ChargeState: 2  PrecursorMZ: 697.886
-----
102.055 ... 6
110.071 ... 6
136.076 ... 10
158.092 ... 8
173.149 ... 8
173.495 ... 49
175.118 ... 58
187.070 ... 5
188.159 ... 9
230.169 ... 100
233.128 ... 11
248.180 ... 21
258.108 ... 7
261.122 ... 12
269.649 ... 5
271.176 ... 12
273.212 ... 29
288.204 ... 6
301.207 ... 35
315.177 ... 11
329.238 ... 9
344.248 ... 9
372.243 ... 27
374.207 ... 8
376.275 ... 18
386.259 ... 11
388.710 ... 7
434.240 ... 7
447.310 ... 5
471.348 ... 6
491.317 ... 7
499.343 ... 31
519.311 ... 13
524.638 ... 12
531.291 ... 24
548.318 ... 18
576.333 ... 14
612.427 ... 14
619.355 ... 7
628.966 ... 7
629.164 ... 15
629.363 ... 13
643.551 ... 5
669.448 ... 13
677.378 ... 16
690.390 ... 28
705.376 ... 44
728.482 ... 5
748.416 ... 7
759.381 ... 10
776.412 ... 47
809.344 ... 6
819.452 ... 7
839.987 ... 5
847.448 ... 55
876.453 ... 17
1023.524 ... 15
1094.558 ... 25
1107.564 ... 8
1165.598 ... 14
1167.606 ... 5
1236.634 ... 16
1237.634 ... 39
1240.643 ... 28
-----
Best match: [TMT6plex]-AAFGEAAPYLR
Conf.: 99%
Runners-up: none close
Elemental formula: C62[13C]4H100N15[15N]O17; Share of listed intensity explained: 64%; Cleavages seen: 9 of 10; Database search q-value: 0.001; Measured neutral mass: 1393.757 Da; Termini: one end was not made by the enzyme
Fragment assignments: 102.055 Imm-E, 136.076 Imm-Y, 158.092 y1-NH3, 175.118 y1, 187.070 internal GE, 230.169 tag ion, 233.128 internal PY-CO, 258.108 internal GEA, 261.122 internal PY, 271.176 y2-NH3, 273.212 a1, 288.204 y2, 301.207 b1, 344.248 a2, 372.243 b2, 374.207 internal PYL, 434.240 y3-NH3, 491.317 a3, 519.311 b3, 531.291 y4-NH3, 548.318 y4, 576.333 b4, 619.355 y5, 677.378 a5, 690.390 y6, 705.376 b5, 748.416 a6, 776.412 b6, 819.452 a7, 847.448 b7, 876.453 y8, 1023.524 y9, 1094.558 y10, 1107.564 b9

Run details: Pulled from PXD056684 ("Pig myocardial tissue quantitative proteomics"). This one is from Sus scrofa domesticus. Experimental condition: strain: Large White; material: myocardial tissue. For digestion, trypsin was used. Data were collected with HCD fragmentation on Orbitrap Fusion.